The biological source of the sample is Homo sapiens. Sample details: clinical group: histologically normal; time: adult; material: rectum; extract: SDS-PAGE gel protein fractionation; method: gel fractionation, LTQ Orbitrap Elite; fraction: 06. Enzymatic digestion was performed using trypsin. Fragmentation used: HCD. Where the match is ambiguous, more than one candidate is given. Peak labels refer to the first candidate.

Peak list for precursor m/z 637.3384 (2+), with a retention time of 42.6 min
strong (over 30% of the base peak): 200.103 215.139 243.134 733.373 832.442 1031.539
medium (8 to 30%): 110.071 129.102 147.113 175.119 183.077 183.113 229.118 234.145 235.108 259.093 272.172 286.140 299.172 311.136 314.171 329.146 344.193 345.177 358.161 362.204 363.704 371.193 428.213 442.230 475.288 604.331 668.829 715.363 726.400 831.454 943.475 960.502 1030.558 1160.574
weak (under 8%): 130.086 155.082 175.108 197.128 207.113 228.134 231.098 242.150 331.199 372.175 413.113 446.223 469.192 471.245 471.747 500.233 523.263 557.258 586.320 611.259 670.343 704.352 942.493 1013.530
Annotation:
* 129.102 = y1-H2O
* 130.086 = y1-NH3
* 147.113 = y1
* 200.103 = int AQ
* 215.139 = a2
* 228.134 = int QV
* 229.118 = int VQ[Deamidated]
* 231.098 = int Q[Deamidated]E-CO
* 234.145 = y2
* 242.150 = int LQ
* 243.134 = b2
* 259.093 = int Q[Deamidated]E
* 299.172 = int AQV
* 311.136 = int EAQ-H2O
* 314.171 = b3
* 329.146 = int EAQ
* 344.193 = y3-H2O
* 345.177 = y3-NH3
* 358.161 = int VQ[Deamidated]E
* 362.204 = y3
* 371.193 = int ELQ
* 372.175 = int Q[Deamidated]EL
* 428.213 = int EAQV
* 442.230 = b4
* 471.245 = int VQ[Deamidated]EL
* 471.747 = y8-H2O++
* 475.288 = y4
* 500.233 = int Q[Deamidated]ELQ
* 586.320 = y5-H2O
* 604.331 = y5
* 670.343 = b6
* 715.363 = y6-H2O
* 733.373 = y6
* 832.442 = y7
* 942.493 = y8-H2O
* 943.475 = y8-NH3
* 960.502 = y8
* 1013.530 = y9-H2O
* 1031.539 = y9
* 1160.574 = y10
ID: LEAQVQ[Deamidated]ELQSK, very high, 99%
Modified residues: deamidation on Q6
Calculated mass: 1272.6561 Da
Matched intensity: 77%
Bond coverage: 10 of 10
Protein: Myosin-11 (MYH11, P35749)
Location: 1257-1267
Neutral mass: 1272.662 Da